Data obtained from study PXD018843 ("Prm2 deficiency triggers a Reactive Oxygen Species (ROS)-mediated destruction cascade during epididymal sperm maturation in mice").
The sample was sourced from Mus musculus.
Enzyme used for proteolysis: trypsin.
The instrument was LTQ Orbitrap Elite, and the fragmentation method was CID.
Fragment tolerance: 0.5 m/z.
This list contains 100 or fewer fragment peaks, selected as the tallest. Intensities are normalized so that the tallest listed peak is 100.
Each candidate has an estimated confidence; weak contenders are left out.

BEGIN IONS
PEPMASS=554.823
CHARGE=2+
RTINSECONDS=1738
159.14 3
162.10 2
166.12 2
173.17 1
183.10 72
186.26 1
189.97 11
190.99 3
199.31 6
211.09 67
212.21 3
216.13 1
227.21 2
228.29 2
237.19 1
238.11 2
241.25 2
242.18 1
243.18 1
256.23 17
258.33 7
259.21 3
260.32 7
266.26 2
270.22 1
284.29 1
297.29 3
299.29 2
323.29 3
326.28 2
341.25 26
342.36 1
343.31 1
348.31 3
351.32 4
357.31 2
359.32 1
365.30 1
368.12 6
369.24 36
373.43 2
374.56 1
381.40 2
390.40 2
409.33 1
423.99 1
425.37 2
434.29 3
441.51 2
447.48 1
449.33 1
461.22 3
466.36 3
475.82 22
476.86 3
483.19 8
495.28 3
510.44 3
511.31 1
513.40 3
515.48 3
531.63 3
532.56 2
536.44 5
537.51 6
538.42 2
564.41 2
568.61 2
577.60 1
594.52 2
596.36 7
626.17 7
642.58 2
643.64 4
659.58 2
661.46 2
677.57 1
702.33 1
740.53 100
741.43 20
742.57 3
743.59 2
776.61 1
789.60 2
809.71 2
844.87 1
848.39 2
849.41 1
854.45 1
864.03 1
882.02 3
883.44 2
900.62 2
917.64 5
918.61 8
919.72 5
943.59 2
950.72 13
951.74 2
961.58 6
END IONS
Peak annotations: 260.32 is y2 +IK, 515.48 is y5 +TGP, 740.53 is y8 +PGA, 950.72 is y10 +PI, 475.82 is y10²⁺, 159.14 is b2 +SA, 256.23 is b3 +P, 369.24 is b4 +I, 466.36 is b5 +P, 594.52 is b7 +GA, 351.32 is b4-H2O, 228.29 is a3, 341.25 is a4, 741.43 is y8+i, 951.74 is y10+i
ID: SAPIPGATGPIK, probability 0.99
Modifications: none | Molecular formula: C50H85N13O15 | Explained intensity: 42% | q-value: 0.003 | Measured neutral mass: 1107.631 Da